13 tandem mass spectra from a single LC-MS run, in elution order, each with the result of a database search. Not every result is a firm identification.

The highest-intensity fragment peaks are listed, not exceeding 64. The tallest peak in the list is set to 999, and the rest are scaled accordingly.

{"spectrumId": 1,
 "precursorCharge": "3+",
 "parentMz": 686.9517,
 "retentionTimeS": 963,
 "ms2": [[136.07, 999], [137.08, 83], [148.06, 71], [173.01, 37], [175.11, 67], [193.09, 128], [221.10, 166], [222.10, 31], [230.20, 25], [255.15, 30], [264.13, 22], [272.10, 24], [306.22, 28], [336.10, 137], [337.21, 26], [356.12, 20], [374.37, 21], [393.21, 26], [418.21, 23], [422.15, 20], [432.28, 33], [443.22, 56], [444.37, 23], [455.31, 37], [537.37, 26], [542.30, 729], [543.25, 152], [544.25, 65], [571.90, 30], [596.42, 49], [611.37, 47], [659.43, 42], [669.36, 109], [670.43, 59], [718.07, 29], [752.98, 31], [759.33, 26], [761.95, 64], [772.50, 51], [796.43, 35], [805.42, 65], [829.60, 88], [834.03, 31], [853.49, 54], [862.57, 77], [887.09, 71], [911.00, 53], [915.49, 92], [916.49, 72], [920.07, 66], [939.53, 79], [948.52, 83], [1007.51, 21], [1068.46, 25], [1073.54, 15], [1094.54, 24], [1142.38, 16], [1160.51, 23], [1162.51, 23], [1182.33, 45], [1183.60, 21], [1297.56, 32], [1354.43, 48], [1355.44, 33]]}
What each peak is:
175.11,y_1 +R
306.22,y_2 +M
443.22,y_3 +H
542.30,y_4 +V
1073.54,y_9
1160.51,y_10 +S
761.95,y_13++ +SFQ
805.42,y_14++ +S
834.03,y_15++ +G
862.57,y_16++ +G
920.07,y_17++ +D
948.52,y_18++ +G
221.10,b_2 +YG
336.10,b_3 +D
393.21,b_4 +G
759.33,b_15++
193.09,a_2
136.07,immonium Y
444.37,y_3 isotope
543.25,y_4 isotope
Hits:
1. YGDGGSSFQSTTGHC[+31.9898]VHMR [0.35]

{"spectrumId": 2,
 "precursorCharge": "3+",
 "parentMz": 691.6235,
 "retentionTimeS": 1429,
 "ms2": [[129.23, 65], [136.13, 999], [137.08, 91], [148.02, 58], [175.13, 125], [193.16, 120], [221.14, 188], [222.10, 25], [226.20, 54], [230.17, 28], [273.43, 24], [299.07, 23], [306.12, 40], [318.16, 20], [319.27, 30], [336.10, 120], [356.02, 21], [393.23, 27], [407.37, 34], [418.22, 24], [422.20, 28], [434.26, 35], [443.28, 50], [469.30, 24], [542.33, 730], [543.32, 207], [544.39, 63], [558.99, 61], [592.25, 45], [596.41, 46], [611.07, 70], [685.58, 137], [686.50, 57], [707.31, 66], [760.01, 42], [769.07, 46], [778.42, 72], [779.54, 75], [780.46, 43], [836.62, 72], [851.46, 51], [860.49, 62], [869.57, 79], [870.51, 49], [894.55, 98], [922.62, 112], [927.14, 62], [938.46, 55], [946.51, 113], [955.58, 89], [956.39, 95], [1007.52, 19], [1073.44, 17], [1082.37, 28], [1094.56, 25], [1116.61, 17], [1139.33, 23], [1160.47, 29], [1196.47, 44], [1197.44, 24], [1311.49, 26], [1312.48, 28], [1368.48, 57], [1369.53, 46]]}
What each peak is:
175.13,y_1 +R
306.12,y_2 +M
443.28,y_3 +H
542.33,y_4 +V
1073.44,y_9
1160.47,y_10 +S
769.07,y_13++ +TFQ
869.57,y_16++ +GGS
927.14,y_17++ +D
955.58,y_18++ +G
221.14,b_2 +YG
336.10,b_3 +D
393.23,b_4 +G
946.51,y_18-H2O++
318.16,b_3-H2O
193.16,a_2
685.58,p-H2O+++
136.13,immonium Y
543.32,y_4 isotope
Hits:
1. YGDGGSTFQSTTGHC[+31.9898]VHMR [0.35]

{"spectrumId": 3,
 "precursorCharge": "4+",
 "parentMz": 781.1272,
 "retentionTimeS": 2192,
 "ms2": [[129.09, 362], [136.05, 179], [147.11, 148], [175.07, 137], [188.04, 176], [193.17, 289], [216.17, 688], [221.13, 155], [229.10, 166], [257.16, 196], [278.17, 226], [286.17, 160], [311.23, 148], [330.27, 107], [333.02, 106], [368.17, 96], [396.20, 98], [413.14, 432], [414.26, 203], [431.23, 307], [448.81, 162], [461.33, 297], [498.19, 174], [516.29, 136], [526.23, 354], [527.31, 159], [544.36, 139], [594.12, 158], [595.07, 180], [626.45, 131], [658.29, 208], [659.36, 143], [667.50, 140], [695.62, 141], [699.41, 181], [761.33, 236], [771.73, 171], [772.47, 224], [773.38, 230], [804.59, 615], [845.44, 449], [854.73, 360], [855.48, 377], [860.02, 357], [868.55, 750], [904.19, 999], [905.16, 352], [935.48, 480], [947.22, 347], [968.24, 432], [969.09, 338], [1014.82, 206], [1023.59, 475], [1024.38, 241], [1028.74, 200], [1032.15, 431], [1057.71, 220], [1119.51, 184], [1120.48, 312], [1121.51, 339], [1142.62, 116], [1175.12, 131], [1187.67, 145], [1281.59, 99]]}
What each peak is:
147.11,y_1 +K
461.33,y_3 +WK
845.44,y_7
695.62,y_12++
804.59,y_14++ +SM
868.55,y_15++ +Q
904.19,y_16++ +A
1032.15,y_18++ +QQ
1175.12,y_21++ +GTQ
216.17,b_2 +NT
330.27,b_3 +N
431.23,b_4 +T
544.36,b_5 +I
658.29,b_6 +N
773.38,b_7 +N[Deamidated]
129.09,y_1-H2O
257.16,y_2-H2O
413.14,b_4-H2O
526.23,b_5-H2O
188.04,a_2
516.29,a_5
968.24,y_17++ or b_18++
Hits:
1. NTNTINN[Deamidated]GTQQQAQSMTTTIKPGDDWKK [0.75]
2. NTNTIN[Deamidated]NGTQQQAQSMTTTIKPGDDWKK [0.20]
Positional isomers that this scan does not fully resolve.

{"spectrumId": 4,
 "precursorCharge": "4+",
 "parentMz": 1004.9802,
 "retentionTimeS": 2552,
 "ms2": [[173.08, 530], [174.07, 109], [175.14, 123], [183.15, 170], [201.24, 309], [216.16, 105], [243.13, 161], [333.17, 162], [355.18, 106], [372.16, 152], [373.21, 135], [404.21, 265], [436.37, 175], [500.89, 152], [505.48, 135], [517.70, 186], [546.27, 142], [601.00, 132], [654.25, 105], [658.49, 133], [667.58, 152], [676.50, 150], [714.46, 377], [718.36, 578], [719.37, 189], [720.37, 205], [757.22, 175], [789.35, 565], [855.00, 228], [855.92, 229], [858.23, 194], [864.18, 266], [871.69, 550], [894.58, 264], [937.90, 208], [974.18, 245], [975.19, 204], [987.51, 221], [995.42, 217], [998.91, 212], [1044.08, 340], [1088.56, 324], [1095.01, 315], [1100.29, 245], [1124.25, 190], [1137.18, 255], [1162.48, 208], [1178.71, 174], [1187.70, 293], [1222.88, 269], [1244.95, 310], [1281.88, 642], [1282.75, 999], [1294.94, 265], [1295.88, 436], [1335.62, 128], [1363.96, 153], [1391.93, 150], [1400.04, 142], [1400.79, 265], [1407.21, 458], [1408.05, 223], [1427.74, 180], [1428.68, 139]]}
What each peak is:
175.14,y_1 +R
333.17,y_3 +SA
404.21,y_4 +A
718.36,y_8
789.35,y_9 +A
1088.56,y_12 +GNQ
1427.74,y_15 +PIE
714.46,y_15++
1400.04,y_28++
987.51,b_17++
1244.95,b_22++
1295.88,b_23++ +T
1400.79,b_25++ +PI
1281.88,b_37+++
546.27,y_6 or b_4
1335.62,b_24-NH3++ or b_24-H2O++
719.37,y_8 isotope
1428.68,y_15 isotope
Hits:
1. FREIQQELSSGRN[Deamidated]EGQLNGETNTPIEGNQAGDAAASAR [0.20]
2. FREIQQELSSGRNEGQLN[Deamidated]GETNTPIEGNQAGDAAASAR [0.20]
3. FREIQQELSSGR[Deamidated]NEGQLNGETNTPIEGNQAGDAAASAR [0.15]
4. FREIQQELSSGRNEGQ[Deamidated]LNGETNTPIEGNQAGDAAASAR [0.10]
Positional isomers that this scan does not fully resolve.

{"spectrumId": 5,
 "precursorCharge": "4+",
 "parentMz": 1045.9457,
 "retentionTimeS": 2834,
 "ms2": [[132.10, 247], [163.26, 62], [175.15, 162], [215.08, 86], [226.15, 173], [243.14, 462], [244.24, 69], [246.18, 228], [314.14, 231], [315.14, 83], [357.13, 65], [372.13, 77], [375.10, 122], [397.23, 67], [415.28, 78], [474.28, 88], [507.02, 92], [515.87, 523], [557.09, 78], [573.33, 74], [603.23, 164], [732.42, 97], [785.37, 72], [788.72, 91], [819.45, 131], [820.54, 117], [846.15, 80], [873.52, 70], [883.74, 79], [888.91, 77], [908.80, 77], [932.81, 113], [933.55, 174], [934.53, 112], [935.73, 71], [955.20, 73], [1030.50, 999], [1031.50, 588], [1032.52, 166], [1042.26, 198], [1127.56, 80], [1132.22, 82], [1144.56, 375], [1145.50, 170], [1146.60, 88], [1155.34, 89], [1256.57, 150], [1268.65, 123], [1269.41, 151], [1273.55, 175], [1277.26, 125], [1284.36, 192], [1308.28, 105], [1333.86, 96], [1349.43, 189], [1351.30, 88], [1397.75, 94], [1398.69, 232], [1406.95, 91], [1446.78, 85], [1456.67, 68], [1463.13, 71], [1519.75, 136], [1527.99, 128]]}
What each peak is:
175.15,y_1 +R
246.18,y_2 +A
375.10,y_3 +E
474.28,y_4 +V
603.23,y_5 +E
732.42,y_6 +E
819.45,y_7 +S
933.55,y_8 +N
1030.50,y_9 +P
515.87,y_9++
1144.56,y_10 +N
1273.55,y_11 +E
243.14,b_2 +NQ
314.14,b_3 +A
415.28,b_4 +T
573.33,b_6 +SA
1277.26,b_23++
1333.86,b_24++ +I
357.13,y_3-H2O
1127.56,y_10-NH3
226.15,b_2-NH3
397.23,b_4-H2O
372.13,b_8-H3PO4++
785.37,b_22-H3PO4+++
1349.43,b_25-H3PO4++
215.08,a_2
1256.57,y_11-NH3 or y_33+++
934.53,y_8 isotope
1031.50,y_9 isotope
1145.50,y_10 isotope
Hits:
1. NQATSATS[Phospho]EKDNDDDQSDKGTYTIELENPNSEEVEAR [0.30]
2. NQATSATSEKDNDDDQS[Phospho]DKGTYTIELENPNSEEVEAR [0.25]
3. NQATSAT[Phospho]SEKDNDDDQSDKGTYTIELENPNSEEVEAR [0.10]
4. NQATSATSEKDNDDDQSDKGT[Phospho]YTIELENPNSEEVEAR [0.10]
Positional isomers that this scan does not fully resolve.

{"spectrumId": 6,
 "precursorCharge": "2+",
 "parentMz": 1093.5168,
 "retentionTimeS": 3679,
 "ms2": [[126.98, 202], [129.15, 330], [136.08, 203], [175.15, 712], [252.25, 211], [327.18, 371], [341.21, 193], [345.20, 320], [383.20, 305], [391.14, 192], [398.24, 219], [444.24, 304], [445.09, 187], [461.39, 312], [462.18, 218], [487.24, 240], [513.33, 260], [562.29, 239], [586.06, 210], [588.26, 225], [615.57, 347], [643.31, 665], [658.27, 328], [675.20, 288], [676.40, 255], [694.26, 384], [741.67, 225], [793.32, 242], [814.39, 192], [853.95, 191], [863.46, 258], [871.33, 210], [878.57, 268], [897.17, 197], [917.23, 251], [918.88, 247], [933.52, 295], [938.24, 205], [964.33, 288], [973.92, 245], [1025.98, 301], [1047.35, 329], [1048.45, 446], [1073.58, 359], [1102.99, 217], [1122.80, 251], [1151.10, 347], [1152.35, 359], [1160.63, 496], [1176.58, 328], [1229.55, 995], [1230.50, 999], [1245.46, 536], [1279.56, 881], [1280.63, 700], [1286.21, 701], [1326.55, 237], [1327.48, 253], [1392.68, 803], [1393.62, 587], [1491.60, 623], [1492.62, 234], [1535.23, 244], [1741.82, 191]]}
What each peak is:
175.15,y_1 +R
461.39,y_4 +ASQ
562.29,y_5 +T
675.20,y_6 +L
933.52,y_9 +GSN
1048.45,y_10 +D
1176.58,y_11 +Q
1279.56,y_12 +C
1392.68,y_13 +I
1491.60,y_14 +V
1741.82,y_16 +SY
871.33,y_16++
129.15,b_2 +AG
345.20,b_4 +DT
444.24,b_5 +V
694.26,b_7 +SY
793.32,b_8 +V
327.18,b_4-H2O
513.33,b_6-H2O
878.57,a_9
136.08,immonium Y
1280.63,y_12 isotope
1393.62,y_13 isotope
Hits:
1. AGDTVSYVICQDGSNLTASQR selected as M+1 [0.90]

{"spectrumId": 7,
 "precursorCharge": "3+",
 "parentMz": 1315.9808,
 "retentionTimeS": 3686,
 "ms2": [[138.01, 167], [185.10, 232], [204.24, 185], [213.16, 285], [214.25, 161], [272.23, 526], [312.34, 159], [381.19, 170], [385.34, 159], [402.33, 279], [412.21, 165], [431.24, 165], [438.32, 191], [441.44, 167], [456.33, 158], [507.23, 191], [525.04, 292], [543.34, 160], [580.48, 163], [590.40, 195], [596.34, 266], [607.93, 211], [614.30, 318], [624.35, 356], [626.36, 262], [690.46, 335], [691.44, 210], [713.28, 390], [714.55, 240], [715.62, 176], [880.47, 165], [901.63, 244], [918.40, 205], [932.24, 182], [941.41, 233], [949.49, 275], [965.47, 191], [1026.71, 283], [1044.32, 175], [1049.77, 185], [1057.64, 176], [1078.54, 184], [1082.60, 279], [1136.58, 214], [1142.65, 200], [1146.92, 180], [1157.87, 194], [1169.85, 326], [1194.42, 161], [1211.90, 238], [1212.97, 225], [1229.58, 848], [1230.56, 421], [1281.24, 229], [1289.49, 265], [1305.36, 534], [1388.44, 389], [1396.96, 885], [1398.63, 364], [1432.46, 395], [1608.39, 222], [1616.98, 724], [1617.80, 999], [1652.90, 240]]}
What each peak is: -
Hits: not identified

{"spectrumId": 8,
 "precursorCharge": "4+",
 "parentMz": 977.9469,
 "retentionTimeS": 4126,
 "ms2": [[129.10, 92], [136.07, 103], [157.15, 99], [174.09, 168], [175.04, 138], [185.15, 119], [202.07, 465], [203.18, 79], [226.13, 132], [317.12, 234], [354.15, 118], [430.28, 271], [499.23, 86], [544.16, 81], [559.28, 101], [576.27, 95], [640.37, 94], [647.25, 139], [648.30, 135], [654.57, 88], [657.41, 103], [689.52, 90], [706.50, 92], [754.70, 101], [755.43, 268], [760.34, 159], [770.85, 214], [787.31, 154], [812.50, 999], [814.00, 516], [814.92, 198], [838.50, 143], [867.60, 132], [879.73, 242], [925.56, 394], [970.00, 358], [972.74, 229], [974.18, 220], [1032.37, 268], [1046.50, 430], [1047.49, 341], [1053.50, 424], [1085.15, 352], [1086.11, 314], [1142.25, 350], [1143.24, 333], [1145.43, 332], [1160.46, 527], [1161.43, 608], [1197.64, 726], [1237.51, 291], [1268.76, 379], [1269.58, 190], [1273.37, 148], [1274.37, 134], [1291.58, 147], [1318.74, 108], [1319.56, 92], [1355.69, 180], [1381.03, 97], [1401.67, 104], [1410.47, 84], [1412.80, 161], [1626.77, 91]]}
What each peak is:
787.31,y_7
1046.50,y_10 +GSD
1160.46,y_11 +N
1273.37,y_12 +L
1401.67,y_13 +Q
814.00,y_15++ +PQ
1412.80,y_25++
1085.15,y_28+++ +LEW
202.07,b_2 +NS
317.12,b_3 +D
430.28,b_4 +L
544.16,b_5 +N
657.41,b_6 +L
1142.25,b_19++
1318.74,b_22++ +PQQ
879.73,b_22+++
129.10,y_1-H2O
185.15,b_2-NH3
640.37,b_6-NH3
174.09,a_2
1626.77,y_15 or y_28++
1047.49,y_10 isotope
1274.37,y_12 isotope
Hits:
1. NSDLNLLEWTHHSMKPHEIPQQLNGSDCGM[+15.9949]FT[-18.0106]CK [0.30]
2. NSDLNLLEWTHHSMKPHEIPQQLNGSD[-18.0106]CGM[+15.9949]FTCK [0.05]
Positional isomers that this scan does not fully resolve.

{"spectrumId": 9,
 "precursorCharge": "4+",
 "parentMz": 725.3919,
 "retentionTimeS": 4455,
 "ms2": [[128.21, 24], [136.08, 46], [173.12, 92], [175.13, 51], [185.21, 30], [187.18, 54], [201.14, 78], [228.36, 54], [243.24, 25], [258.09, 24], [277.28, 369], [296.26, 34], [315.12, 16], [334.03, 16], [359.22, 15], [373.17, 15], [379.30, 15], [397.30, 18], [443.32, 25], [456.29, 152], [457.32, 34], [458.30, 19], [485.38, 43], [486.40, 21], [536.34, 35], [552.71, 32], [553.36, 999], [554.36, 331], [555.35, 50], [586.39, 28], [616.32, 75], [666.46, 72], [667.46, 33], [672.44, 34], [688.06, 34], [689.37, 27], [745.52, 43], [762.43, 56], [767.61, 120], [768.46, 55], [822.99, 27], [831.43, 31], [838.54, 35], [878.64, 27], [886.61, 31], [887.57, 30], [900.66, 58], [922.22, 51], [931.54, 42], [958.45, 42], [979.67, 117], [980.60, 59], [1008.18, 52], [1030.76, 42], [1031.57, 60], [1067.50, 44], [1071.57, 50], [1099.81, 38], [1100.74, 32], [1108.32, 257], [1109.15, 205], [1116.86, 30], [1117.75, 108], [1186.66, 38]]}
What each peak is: -
Hits: unidentified

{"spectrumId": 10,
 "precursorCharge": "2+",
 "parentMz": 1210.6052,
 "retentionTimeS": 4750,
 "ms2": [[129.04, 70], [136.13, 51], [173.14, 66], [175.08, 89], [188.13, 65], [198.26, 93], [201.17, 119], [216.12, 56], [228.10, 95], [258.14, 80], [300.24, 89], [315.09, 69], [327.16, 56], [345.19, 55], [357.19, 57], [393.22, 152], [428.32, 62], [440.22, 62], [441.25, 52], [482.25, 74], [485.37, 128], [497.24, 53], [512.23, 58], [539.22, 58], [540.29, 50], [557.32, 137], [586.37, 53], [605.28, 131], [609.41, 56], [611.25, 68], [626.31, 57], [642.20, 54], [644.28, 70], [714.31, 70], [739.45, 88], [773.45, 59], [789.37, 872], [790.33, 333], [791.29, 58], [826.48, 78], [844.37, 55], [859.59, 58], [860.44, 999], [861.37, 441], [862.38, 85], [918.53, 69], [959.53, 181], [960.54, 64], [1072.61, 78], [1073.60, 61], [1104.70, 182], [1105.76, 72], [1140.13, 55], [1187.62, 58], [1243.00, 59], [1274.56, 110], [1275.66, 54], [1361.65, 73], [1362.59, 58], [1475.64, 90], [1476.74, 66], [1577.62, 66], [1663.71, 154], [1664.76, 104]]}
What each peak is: -
Hits: no confident match

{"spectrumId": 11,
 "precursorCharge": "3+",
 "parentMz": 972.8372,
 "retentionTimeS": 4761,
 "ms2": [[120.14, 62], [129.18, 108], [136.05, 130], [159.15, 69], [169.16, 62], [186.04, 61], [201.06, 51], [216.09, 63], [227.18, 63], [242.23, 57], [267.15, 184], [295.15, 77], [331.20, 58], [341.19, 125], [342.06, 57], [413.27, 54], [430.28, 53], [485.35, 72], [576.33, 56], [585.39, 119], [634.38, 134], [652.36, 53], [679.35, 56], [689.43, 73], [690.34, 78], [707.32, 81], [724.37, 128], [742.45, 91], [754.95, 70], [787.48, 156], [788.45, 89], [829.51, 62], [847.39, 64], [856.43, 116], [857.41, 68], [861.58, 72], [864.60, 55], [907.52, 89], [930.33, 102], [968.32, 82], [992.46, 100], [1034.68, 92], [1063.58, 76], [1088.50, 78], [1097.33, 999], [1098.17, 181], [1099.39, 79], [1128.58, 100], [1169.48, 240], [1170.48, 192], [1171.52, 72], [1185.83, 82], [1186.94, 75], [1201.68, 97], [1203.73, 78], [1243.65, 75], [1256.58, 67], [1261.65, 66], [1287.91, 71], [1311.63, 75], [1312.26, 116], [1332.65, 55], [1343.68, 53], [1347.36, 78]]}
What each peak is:
634.38,y_5
861.58,y_7 +VK
1201.68,y_10 +PQD
1343.68,y_12 +AA
1097.33,y_20++
1203.73,y_22++ +NV
1311.63,y_24++ +TD
295.15,b_2 +FF
724.37,b_6
787.48,b_14++
129.18,y_1-H2O
242.23,y_2-H2O
707.32,b_6-NH3
267.15,a_2
136.05,immonium Y
Hits:
1. FFTDNVPALVQGFHAAPQDVKPNYLK [0.90]

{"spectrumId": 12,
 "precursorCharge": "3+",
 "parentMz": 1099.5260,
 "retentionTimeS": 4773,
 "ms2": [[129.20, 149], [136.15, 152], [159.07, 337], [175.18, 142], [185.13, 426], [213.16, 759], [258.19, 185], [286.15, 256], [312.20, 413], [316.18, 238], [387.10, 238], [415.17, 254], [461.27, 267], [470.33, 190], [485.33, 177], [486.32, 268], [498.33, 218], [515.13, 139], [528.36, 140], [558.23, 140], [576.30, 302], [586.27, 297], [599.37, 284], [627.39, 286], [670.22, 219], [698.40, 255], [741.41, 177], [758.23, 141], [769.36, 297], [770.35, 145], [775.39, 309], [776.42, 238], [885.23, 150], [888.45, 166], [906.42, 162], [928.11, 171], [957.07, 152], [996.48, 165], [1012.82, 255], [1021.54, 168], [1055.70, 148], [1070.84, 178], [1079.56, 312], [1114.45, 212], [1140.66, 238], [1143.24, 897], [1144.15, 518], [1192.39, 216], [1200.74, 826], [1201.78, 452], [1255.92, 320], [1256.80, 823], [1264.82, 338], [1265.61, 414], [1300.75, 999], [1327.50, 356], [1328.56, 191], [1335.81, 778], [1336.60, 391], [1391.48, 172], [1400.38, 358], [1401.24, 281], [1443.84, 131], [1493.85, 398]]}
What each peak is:
461.27,y_4
576.30,y_5 +D
775.39,y_7 +AQ
888.45,y_8 +I
957.07,y_18++
1021.54,y_19++ +E
1114.45,y_21++ +AD
1143.24,y_22++ +G
1200.74,y_23++ +N[Deamidated]
1264.82,y_24++ +Q
1335.81,y_26++ +AA
1400.38,y_27++ +E
213.16,b_2 +LV
312.20,b_3 +V
498.33,b_4 +W
627.39,b_5 +E
698.40,b_6 +A
769.36,b_7 +A
1140.66,b_11
185.13,a_2
470.33,a_4
599.37,a_5
741.41,a_7
159.07,immonium W
770.35,b_7 isotope
Hits:
1. LVVWEAAQN[Deamidated]GADEGTELASNTHNIAQDLSNK [0.90]

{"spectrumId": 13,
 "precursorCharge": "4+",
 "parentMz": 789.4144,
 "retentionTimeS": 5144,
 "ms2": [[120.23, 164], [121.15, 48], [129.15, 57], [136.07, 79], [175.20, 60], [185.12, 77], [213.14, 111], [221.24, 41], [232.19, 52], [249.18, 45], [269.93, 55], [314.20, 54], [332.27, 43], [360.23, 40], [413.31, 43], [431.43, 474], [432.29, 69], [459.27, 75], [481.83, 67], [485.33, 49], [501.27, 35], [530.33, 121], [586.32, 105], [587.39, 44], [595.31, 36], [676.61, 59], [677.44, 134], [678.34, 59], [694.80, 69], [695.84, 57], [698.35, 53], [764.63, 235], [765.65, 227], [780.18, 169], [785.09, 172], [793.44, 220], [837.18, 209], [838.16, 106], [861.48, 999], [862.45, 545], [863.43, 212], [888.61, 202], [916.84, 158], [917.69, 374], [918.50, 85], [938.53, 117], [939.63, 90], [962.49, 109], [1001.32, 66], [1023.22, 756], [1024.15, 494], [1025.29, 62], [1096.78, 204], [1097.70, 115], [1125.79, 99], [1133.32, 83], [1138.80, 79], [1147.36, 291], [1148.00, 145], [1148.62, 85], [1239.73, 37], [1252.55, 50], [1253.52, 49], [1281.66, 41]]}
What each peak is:
175.20,y_1 +R
232.19,y_2 +G
459.27,y_4 +NL
530.33,y_5 +A
677.44,y_6 +F
861.48,y_8 +PS
431.43,y_8++
962.49,y_9 +T
481.83,y_9++
793.44,b_7
780.18,b_14++
837.18,b_15++ +N
888.61,b_16++ +C
916.84,b_17++ +G
1023.22,b_19++ +PD
1096.78,b_20++ +F
1147.36,b_21++ +T
938.53,y_18-H2O++
120.23,immonium F
862.45,y_8 isotope
Hits:
1. TPLRPLDPTRLQGINCGPDFTPSFANLGR selected as M+1 [0.90]

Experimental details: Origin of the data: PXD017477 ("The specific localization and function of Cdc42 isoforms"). Organism(s): Homo sapiens. Conditions of this sample: strain: HEK; material: cell lysate; extract: GFP-Trap immunoprecipitation, on-bead trypsin/LysC digest; time: 2 days after transfection. Enzymatic digestion was performed using trypsin. Data were collected with HCD fragmentation on Orbitrap Fusion. Low-resolution MS/MS; allow 0.5 m/z on fragment masses.